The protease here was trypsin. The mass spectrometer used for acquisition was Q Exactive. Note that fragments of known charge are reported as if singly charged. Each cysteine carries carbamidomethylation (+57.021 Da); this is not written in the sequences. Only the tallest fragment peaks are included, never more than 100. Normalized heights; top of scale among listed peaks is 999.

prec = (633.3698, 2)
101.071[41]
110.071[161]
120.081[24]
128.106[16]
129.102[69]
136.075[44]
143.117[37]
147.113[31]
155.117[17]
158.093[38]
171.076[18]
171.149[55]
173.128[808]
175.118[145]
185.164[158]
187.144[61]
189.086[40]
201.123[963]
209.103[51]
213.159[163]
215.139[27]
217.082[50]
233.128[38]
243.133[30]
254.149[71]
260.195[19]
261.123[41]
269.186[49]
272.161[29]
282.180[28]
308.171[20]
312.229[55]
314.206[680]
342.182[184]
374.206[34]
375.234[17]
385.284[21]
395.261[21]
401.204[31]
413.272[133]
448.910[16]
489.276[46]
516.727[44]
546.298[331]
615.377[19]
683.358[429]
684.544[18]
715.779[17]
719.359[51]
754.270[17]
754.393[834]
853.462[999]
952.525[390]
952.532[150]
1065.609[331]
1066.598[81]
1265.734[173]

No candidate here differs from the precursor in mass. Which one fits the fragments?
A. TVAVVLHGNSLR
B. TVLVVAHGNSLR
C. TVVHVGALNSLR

Candidate B, TVLVVAHGNSLR.

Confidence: very high, 99%
Fragment ions: 110.071 = H immonium, 158.093 = y1-NH3, 173.128 = a2, 175.118 = y1, 185.164 = internal VL-CO, 201.123 = b2, 209.103 = internal AH, 213.159 = internal VL, 308.171 = internal VAH, 312.229 = internal VLV, 314.206 = b3, 342.182 = y6++, 375.234 = y3, 395.261 = b4-H2O, 413.272 = b4, 489.276 = y4, 546.298 = y5, 683.358 = y6, 754.393 = y7, 853.462 = y8, 952.532 = y9, 1065.609 = y10, 1265.734 = precursor